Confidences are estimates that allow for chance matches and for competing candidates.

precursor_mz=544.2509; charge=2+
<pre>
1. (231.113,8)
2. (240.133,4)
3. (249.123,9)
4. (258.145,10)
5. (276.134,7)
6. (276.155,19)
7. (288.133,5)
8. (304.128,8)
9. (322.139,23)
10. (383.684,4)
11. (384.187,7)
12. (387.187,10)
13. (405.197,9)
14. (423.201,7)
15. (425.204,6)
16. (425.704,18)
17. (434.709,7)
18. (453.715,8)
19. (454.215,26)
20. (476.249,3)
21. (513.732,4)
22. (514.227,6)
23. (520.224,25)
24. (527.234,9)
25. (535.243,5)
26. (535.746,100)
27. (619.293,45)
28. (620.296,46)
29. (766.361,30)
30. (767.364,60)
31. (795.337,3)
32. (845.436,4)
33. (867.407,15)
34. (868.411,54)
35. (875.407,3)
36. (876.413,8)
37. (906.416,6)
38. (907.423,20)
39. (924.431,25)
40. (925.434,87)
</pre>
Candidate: YGTFVN(+0.98)EEK (0.99)
Elemental formula: C49H70N10O18
Precursor mass error: +0.3 ppm
Matched intensity: 35%
Protein match: Nibrin (NBN, O60934)
Residues: 74-82
Taxon: Homo sapiens
Residues whose order the peaks leave open: E8-K9
Matched peaks:
  231.113 internal TF-H2O
  249.123 internal TF
  258.145 y2-H2O
  276.155 y2
  304.128 b3-H2O
  322.139 b3
  383.684 y6++
  387.187 y3-H2O
  405.197 y3
  425.204 y7-H2O++
  453.715 y8-H2O++
  520.224 y4
  535.243 precursor-H2O++
  619.293 y5
  766.361 y6
  867.407 y7
  906.416 y8-H2O
  924.431 y8

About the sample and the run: Sample source (organism): Homo sapiens. Recorded for this sample: material: purified recombinant MRN complex with ATM and DNA; strain: Expi293F (expression host); treatment: BS3 crosslinking with 80 bp dsDNA, ATP and ATM; extract: in-gel trypsin digest. Proteins were proteolysed with trypsin. Data acquired on Orbitrap Exploris 480. The peak lists were processed by MaxQuant, which moves fragments of known charge to their 1+ m/z.